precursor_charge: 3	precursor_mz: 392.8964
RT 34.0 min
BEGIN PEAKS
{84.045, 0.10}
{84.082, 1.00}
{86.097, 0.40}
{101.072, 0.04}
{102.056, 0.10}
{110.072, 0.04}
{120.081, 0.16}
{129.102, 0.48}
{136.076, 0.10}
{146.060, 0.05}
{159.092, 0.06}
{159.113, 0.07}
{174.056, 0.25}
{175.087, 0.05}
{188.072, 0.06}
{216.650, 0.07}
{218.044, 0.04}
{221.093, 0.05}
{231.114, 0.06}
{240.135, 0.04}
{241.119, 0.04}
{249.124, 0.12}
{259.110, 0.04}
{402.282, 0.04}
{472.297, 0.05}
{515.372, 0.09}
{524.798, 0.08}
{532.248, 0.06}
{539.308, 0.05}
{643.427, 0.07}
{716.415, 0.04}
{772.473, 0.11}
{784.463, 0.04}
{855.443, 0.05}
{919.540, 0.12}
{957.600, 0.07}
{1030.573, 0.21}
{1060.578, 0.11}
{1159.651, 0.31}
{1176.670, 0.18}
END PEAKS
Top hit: KEFEQLRKV, confident
Elemental formula: C53H89N15O15
Monoisotopic mass: 1175.6663 Da
Error: +0.9 ppm
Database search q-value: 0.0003
Species: Homo sapiens
Precursor neutral mass: 1175.667 Da
Stretches of unproven order: R7-V9
Peak assignments: y3 (402.282), y4 (515.372), y5 (643.427), y6 (772.473), y7 (919.540), y8++ (524.798), y8-H2O (1030.573), b2-H2O (240.135), b2-NH3 (241.119), Imm-E-H2O (84.045), Imm-K-NH3 (84.082), Imm-L/I (86.097), Imm-Q (101.072), Imm-E (102.056), Imm-F (120.081)

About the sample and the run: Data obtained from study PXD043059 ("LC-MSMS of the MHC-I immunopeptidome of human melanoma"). The material is from Homo sapiens. Sample conditions: extract: MHC class I immunoprecipitated peptides. Undigested sample; no protease applied. What were the spectra measured on? orbitrap.